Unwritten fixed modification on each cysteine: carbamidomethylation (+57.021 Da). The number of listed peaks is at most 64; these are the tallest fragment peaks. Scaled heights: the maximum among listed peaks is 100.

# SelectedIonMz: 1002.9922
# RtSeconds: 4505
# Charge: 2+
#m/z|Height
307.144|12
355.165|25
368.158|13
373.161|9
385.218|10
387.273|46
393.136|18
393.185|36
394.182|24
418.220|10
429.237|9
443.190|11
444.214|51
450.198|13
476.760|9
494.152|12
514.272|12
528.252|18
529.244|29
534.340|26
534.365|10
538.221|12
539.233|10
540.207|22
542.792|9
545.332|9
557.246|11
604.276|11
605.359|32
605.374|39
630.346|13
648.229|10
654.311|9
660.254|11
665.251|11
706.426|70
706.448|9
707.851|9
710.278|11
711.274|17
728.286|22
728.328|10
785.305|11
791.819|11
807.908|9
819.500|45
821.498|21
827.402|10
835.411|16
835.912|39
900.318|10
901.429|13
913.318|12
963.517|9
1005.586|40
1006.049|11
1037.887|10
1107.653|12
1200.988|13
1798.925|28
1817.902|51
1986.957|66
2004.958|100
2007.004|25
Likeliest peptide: STFGYGDGNTWLTAFVLR
ID confidence: 0.99
Close rivals: n/a
Modified residues: none; Chemical formula: C93H133N23O27; Mass error: -2.1 ppm; Intensity explained: 29%; Order not fixed by the main ion series: S1-F3, G4-D7, N9-T10, V16-R18
Peaks accounted for:
int. FGY 368.158
y3 387.273
int. GYGD 393.136
y4 534.340
b5-H2O 538.221
y5 605.374
y11-H2O^2 630.346
y6 706.426
b7-H2O 710.278
b7 728.286
b8 785.305
y7 819.500
y15^2 835.411
y8 1005.586

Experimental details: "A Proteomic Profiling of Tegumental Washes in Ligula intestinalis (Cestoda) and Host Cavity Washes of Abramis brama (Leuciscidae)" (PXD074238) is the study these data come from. Recorded for this sample: extract: PBS wash with protease inhibitors. Enzyme used for proteolysis: trypsin. Instrument for these spectra: timsTOF Pro.